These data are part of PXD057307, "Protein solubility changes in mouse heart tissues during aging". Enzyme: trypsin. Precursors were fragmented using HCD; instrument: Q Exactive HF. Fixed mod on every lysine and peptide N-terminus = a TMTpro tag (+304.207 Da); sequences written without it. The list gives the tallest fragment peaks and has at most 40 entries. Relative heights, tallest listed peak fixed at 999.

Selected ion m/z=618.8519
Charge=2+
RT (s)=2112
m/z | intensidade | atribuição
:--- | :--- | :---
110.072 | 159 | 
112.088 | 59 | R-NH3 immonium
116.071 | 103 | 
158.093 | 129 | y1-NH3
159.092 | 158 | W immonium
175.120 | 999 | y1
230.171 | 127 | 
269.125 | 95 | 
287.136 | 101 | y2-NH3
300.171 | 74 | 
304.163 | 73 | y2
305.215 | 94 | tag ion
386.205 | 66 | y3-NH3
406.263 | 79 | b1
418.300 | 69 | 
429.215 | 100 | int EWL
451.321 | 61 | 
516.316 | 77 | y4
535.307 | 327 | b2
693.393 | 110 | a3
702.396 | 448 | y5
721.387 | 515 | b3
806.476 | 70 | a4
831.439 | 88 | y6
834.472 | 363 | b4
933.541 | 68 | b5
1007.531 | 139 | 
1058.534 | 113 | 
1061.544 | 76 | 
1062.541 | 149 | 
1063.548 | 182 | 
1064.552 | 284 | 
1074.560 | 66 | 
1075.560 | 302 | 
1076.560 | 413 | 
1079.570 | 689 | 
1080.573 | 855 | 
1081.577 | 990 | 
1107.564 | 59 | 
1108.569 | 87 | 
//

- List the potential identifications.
  TEWLVER (0.99)

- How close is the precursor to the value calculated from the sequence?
  Since the calculated m/z is 618.8490, the error works out to +4.7 ppm.